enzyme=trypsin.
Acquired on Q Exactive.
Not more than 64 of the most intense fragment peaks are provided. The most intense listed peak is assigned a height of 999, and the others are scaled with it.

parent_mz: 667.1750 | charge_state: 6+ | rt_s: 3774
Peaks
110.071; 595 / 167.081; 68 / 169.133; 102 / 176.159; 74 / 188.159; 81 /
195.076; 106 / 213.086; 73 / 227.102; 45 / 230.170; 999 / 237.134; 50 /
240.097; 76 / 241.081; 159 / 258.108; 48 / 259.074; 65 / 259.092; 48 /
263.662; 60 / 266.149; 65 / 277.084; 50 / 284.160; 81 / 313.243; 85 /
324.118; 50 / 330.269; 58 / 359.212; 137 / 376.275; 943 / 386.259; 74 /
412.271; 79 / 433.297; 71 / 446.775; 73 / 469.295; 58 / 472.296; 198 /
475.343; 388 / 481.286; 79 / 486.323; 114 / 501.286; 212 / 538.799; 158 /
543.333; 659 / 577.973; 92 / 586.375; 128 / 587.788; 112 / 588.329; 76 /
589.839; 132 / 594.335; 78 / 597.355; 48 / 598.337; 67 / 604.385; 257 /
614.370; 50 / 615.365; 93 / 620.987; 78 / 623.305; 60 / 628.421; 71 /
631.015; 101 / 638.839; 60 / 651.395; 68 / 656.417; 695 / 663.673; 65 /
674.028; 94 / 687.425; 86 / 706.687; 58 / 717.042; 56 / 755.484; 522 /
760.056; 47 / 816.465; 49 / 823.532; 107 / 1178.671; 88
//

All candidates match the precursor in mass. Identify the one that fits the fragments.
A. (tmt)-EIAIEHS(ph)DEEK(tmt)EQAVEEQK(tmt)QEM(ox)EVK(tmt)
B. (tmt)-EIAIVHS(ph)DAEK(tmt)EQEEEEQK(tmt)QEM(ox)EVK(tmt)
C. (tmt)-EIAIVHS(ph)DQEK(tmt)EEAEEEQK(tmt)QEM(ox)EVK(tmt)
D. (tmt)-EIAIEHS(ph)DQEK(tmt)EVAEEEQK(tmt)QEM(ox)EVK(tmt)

B, namely (tmt)-EIAIVHS(ph)DAEK(tmt)EQEEEEQK(tmt)QEM(ox)EVK(tmt). Matched b and y ion counts: 7 for A, 15 for B, 11 for C and 8 for D.

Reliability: very high
Matched peaks: 376.275: y1 | 475.343: y2 | 604.385: y3 | 359.212: b1 | 472.296: b2 | 543.333: b3 | 656.417: b4 | 755.484: b5 | 446.775: b6++ | 587.788: b8++ | 623.305: b9++ | 577.973: b11+++ | 620.987: b12+++ | 663.673: b13+++ | 706.687: b14+++ | 586.375: y3-H2O | 687.425: y4-CH4SO | 816.465: y5-CH4SO | 481.286: b7-H3PO4++ | 538.799: b8-H3PO4++ | 638.839: b10-H3PO4++ | 628.421: a4 | 237.134: VH internal | 240.097: EQ-H2O internal | 241.081: EE-H2O internal | 258.108: EQ internal | 259.074: EM(ox)-H2O internal | 259.092: EE internal | 277.084: EM(ox) internal | 486.323: QK(tmt) internal | 597.355: K(tmt)EQ-H2O internal | 615.365: K(tmt)EQ internal | 110.071: immonium H | 230.170: tag ion